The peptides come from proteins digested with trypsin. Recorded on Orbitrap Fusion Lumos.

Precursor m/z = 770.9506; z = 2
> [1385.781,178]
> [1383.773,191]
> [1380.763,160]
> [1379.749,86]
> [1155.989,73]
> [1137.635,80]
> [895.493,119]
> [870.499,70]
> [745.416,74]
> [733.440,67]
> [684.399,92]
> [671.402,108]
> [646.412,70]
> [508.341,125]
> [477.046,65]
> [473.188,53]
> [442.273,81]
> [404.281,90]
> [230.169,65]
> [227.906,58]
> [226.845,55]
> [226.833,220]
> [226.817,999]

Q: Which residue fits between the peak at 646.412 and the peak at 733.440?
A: The spacing of 87.028 matches serine (S), whose residue mass is 87.032.

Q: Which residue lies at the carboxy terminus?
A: It is lysine (K).

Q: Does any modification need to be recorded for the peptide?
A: Yes, it carries a TMTpro tag on the N-terminus and a TMTpro tag on K8.

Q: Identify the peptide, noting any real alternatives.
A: [TMTpro]-VLESHYGK[TMTpro]
Posterior probability: 0.99

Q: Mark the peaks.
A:
508.341 → y2
895.493 → y5
671.402 → y3
404.281 → b1
1137.635 → y7
646.412 → b3
870.499 → b5
733.440 → b4

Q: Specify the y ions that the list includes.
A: y2, y3, y5 and y7.

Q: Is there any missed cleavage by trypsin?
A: None.

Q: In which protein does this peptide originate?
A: Transport protein involved in the [Fe-S] cluster assembly (sufD, Q6MRA4), residues 179 to 186.

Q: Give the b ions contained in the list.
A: b1, b3, b4 and b5.